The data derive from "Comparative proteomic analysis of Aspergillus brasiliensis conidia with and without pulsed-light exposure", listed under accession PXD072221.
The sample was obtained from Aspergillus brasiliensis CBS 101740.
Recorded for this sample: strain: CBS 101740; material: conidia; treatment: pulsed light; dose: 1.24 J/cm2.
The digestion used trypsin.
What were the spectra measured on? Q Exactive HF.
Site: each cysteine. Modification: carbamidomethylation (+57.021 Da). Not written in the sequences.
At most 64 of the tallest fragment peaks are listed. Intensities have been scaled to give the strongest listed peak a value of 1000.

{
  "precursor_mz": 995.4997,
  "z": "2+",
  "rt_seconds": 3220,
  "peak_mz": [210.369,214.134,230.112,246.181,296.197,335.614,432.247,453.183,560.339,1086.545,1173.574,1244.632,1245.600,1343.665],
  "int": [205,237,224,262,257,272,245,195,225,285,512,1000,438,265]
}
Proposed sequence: ISIAM[Oxidation]DVASSEFYKADVK, good
Theoretical neutral mass: 1988.9765 Da
Explained intensity: 66%
Cleavages seen: 7 of 17
Measured neutral mass: 1988.985 Da
Residues whose order the peaks leave open: I1-D6, S10-Y13, A15-D16, V17-K18
Fragment assignments:
246.18 → y2
296.20 → b3-H2O
432.25 → y4
560.34 → y5
1086.55 → y9
1173.57 → y10
1244.63 → y11
1343.67 → y12